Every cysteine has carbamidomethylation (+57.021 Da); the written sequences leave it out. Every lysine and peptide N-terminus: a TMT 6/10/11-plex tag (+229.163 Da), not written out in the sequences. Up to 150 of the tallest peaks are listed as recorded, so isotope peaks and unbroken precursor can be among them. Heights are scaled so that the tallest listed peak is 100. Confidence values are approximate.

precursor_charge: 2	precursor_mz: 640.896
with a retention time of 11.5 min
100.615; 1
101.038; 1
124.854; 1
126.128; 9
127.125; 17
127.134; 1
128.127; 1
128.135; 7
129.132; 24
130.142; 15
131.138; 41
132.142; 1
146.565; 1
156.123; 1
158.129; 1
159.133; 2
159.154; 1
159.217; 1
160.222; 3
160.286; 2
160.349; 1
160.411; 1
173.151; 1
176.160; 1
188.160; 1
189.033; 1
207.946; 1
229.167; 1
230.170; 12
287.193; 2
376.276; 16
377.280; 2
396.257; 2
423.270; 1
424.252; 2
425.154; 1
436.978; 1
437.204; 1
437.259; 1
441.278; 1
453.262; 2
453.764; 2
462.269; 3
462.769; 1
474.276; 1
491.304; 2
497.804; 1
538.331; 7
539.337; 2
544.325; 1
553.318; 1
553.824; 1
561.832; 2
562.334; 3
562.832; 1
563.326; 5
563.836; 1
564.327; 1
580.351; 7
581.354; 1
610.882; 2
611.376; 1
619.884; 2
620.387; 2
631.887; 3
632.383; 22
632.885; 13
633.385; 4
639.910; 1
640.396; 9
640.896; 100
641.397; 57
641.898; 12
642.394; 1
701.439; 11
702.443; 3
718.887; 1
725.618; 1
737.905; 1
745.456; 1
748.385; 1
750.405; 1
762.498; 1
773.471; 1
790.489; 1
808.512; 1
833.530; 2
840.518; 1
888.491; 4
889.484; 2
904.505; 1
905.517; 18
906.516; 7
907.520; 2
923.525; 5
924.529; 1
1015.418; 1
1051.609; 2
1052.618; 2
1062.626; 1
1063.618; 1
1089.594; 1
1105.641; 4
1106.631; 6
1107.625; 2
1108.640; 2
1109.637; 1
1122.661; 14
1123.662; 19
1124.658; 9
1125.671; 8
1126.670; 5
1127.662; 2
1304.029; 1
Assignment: GHRPLDK
ID confidence: 0.85
Other contenders: nothing close
Modifications: only the fixed ones
Monoisotopic mass: 1279.7766 Da
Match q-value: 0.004
Source protein: Fibrinogen beta chain (FGB, P02675)
Organism: Homo sapiens
Measured neutral mass: 1279.777 Da
Labelled peaks: [(126.128, "reporter"), (127.125, "reporter"), (127.134, "reporter"), (128.127, "reporter"), (128.135, "reporter"), (129.132, "reporter"), (130.142, "reporter"), (131.138, "reporter"), (132.142, "reporter isotope"), (230.170, "whole tag"), (287.193, "b1"), (376.276, "y1"), (377.280, "y1 isotope"), (396.257, "a2"), (424.252, "b2"), (453.262, "b6^2"), (453.764, "b6^2 isotope"), (474.276, "y2-NH3"), (491.304, "y2"), (497.804, "y6^2"), (563.326, "b3-NH3"), (564.327, "b3-NH3 isotope"), (580.351, "b3"), (581.354, "b3 isotope"), (631.887, "prec-H2O^2"), (632.383, "prec-NH3^2"), (632.885, "prec-NH3^2 isotope"), (633.385, "prec-NH3^2 2nd isotope"), (640.896, "prec^2"), (641.397, "prec^2 isotope"), (641.898, "prec^2 2nd isotope"), (642.394, "prec^2 3rd isotope"), (701.439, "y4"), (702.443, "y4 isotope"), (762.498, "a5"), (790.489, "b5"), (840.518, "y5-NH3"), (888.491, "b6-NH3"), (905.517, "b6"), (906.516, "b6 isotope"), (907.520, "b6 2nd isotope")]

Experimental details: Taxon: Homo sapiens. Experimental condition: run type: fraction series; material: synovial tissue; mixed groups: rheumatoid arthritis pools and osteoarthritis pools; extract: high pH reversed-phase peptide fraction. Digestion enzyme: trypsin. Acquired on Q Exactive with HCD.